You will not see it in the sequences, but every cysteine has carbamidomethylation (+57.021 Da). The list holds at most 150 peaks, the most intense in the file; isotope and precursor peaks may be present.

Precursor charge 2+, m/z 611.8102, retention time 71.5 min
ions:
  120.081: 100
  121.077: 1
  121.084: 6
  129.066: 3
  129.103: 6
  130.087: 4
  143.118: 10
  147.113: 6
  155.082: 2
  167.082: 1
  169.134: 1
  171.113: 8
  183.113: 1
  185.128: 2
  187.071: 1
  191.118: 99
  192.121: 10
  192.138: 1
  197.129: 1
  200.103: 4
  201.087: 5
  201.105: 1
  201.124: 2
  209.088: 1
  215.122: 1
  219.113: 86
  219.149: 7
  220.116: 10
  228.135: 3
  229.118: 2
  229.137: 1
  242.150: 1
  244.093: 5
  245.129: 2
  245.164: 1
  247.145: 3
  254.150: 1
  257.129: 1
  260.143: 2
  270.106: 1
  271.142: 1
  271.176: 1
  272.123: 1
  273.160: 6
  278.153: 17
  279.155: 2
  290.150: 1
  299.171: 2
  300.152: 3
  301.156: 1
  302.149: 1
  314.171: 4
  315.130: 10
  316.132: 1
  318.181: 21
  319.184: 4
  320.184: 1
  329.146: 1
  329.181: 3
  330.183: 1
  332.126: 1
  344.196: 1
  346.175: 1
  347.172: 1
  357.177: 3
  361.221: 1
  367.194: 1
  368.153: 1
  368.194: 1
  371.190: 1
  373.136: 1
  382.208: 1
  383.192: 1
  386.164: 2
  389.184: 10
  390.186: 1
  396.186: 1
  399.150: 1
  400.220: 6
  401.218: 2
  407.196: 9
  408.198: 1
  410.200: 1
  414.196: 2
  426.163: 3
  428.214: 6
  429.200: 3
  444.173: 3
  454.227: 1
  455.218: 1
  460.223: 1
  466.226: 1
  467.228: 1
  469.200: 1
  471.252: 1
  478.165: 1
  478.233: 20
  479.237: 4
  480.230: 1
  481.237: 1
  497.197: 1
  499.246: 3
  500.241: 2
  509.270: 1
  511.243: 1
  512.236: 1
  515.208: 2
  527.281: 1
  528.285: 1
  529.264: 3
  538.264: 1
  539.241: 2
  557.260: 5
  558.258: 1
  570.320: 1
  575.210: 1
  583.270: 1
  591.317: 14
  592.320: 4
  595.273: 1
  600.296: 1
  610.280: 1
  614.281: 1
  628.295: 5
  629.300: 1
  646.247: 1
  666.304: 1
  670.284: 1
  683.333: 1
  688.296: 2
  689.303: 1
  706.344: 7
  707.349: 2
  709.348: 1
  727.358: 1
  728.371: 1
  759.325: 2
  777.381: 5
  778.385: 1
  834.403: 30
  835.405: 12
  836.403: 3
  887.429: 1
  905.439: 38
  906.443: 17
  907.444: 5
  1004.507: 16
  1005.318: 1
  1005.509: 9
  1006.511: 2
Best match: AFVAGADIAEMK
Conf.: high
PTMs: none; Chemical formula: C54H87N13O17S; Intensity explained: 84%; Bonds covered: 10 of 11; Residues whose order the peaks leave open: A1-F2
Interpreted peaks: 120.081 is imm(F), 191.118 is a2, 219.113 is b2, 905.439 is y9, 834.403 is y8, 318.181 is b3, 478.233 is y4, 906.443 is y9 isotope, 278.153 is y2, 1004.507 is y10, 591.317 is y5, 835.405 is y8 isotope, 315.130 is internal-AGAD, 389.184 is y3-H2O, 220.116 is b2 isotope, 192.121 is a2 isotope, 143.118 is internal-VA-CO, 1005.509 is y10 isotope, 407.196 is y3, 171.113 is internal-VA, 219.149 is internal-FV-CO, 706.344 is y6, 121.084 is imm(F) isotope, 129.103 is y1-H2O, 147.113 is y1, 244.093 is internal-GAD, 777.381 is y7, 907.444 is y9 2nd isotope, 201.087 is internal-AE, 319.184 is b3 isotope, 479.237 is y4 isotope, 592.320 is y5 isotope, 130.087 is y1-NH3, 314.171 is internal-IAE, 200.103 is internal-AGA, 836.403 is y8 2nd isotope, 357.177 is internal-GADI, 429.200 is internal-DIAE, 228.135 is internal-VAG, 247.145 is internal-FV, 129.066 is internal-AG, 260.143 is y2-H2O, 1006.511 is y10 2nd isotope, 707.349 is y6 isotope, 185.128 is internal-IA, 201.124 is internal-DI-CO, 229.118 is internal-DI, 279.155 is y2 isotope, 299.171 is internal-VAGA, 390.186 is y3-H2O isotope, 887.429 is y9-H2O, 778.385 is y7 isotope, 460.223 is y4-H2O, 332.126 is internal-AEM, 316.132 is internal-AGAD isotope, 371.190 is internal-ADIA, 408.198 is y3 isotope, 229.137 is internal-VAG isotope, 187.071 is internal-AD, 201.105 is internal-AGA isotope

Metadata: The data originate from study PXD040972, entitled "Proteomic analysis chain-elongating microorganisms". The enzyme used for digestion was trypsin. The instrument in this experiment was Q Exactive; ions were fragmented by HCD.